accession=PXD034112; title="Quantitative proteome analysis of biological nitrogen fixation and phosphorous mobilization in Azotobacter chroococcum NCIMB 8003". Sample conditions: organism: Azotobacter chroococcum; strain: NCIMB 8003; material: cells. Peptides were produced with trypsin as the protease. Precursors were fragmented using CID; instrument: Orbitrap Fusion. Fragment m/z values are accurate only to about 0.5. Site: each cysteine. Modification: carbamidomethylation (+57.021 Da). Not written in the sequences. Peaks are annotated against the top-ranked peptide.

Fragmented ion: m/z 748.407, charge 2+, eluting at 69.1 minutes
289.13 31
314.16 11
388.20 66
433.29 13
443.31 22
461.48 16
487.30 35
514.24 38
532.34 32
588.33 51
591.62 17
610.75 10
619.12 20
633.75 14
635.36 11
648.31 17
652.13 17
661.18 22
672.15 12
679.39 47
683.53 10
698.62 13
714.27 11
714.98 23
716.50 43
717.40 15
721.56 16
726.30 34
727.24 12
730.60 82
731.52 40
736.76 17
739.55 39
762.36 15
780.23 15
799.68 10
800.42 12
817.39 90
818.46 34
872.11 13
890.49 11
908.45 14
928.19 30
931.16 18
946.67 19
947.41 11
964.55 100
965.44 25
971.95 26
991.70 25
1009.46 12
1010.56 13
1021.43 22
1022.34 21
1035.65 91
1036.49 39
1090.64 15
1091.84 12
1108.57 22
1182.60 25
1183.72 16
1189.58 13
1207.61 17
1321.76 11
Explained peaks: 964.55 = y8; 1035.65 = y9; 817.39 = y7; 388.20 = y3; 588.33 = y5; 679.39 = b6; 716.50 = y6; 739.55 = precursor-H2O 2+; 1036.49 = y9 isotope; 514.24 = b5-H2O; 487.30 = y4; 818.46 = y7 isotope; 532.34 = b5; 289.13 = y2; 1182.60 = y10; 965.44 = y8 isotope; 443.31 = b4-H2O; 1108.57 = b10; 1207.61 = b11; 648.31 = y11 2+; 1183.72 = y10 isotope; 762.36 = b7-H2O; 1090.64 = b10-H2O; 717.40 = y6 isotope; 908.45 = b8; 1189.58 = b11-H2O; 433.29 = a4; 1091.84 = b10-H2O isotope; 1009.46 = b9; 800.42 = y7-NH3; 890.49 = b8-H2O; 1321.76 = b12; 314.16 = b3
Putative peptide: EALFAFTQTVVNR - 0.99
Modified residues: none
Chemical formula: C68H106N18O20
Theoretical neutral mass: 1494.7831 Da
Matched intensity: 62%
Cleavages seen: 11 of 12
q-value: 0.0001
Precursor neutral mass: 1494.799 Da
Order not fixed by the main ion series: E1-A2